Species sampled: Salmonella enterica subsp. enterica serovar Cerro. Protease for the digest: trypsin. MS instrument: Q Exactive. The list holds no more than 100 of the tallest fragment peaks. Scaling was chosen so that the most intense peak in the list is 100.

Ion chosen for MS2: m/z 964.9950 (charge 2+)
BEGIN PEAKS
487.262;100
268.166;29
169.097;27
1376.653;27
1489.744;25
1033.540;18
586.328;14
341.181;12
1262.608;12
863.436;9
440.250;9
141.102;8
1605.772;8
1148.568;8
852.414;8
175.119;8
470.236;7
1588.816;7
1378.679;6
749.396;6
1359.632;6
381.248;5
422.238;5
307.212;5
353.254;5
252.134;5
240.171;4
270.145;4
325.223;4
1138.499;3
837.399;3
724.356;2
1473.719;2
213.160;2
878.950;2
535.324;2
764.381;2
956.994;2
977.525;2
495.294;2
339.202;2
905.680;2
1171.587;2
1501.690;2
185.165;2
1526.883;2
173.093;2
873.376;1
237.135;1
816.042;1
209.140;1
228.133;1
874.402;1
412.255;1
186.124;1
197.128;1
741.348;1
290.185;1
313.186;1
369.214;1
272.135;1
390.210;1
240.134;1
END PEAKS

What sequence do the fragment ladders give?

The 2+ precursor ion, m/z 964.9950, has neutral mass 1927.975 Da.

y ladder as read from the C-terminus, with water plus a proton (19.018) as the base:
y1 175.119: +156.101 = R
y3 390.210: +215.091 = perhaps N + T, or Q + S (order unknown)
y4 487.262: +97.052 = P
y5 586.328: +99.066 = V
y6 749.396: +163.068 = Y
y7 863.436: +114.040 = N
y9 1033.540: +170.104 = perhaps A + V, or G + L/I (order unknown)
y10 1148.568: +115.028 = D
y11 1262.608: +114.040 = N
y12 1376.653: +114.045 = N
y13 1489.744: +113.091 = L/I
y14 1588.816: +99.072 = V
From: last y ion; to: whole peptide (MH+); difference: 340.17 = a gap (residues unknown)

b ladder, read from the N-terminal end, beginning with a proton (1.007):
b2 173.093: +172.086 = perhaps A + T (order unknown)
b3 270.145: +97.052 = P
b4 341.181: +71.036 = A
b5 440.250: +99.069 = V

These singly charged ions give only part of the sequence: [172.086]PAVLNND[170.104]NYVP[215.091]R. L = Leu or Ile.

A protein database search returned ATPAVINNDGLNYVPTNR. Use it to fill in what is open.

The gap of 172.086 is AT, calculated 172.085.
The gap of 170.104 is GL, calculated 170.106.
The gap of 215.091 is TN, calculated 215.091.
Whole peptide: calculated 1927.975 Da, measured 1927.975.

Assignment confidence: 99%
Matched peaks: y1 = 175.12, y3 = 390.21, y4 = 487.26, y5 = 586.33, y6 = 749.40, y7 = 863.44, y9 = 1033.54, y10 = 1148.57, y11 = 1262.61, y12 = 1376.65, y13 = 1489.74, y14 = 1588.82, y16^2+ = 878.95, b2 = 173.09, b3 = 270.15, b4 = 341.18, b5 = 440.25, y2-17 = 272.14, y4-17 = 470.24, y12-17 = 1359.63, b3-18 = 252.13, b5-18 = 422.24, b6-18 = 535.32, a4 = 313.19, a5 = 412.26, int. PA-28 = 141.10, int. PA = 169.10, int. VI-28 = 185.17, int. VP = 197.13, int. VI = 213.16, int. IN = 228.13, int. PAV = 268.17, int. TPAV = 369.21, int. PAVI = 381.25, int. PAVIN = 495.29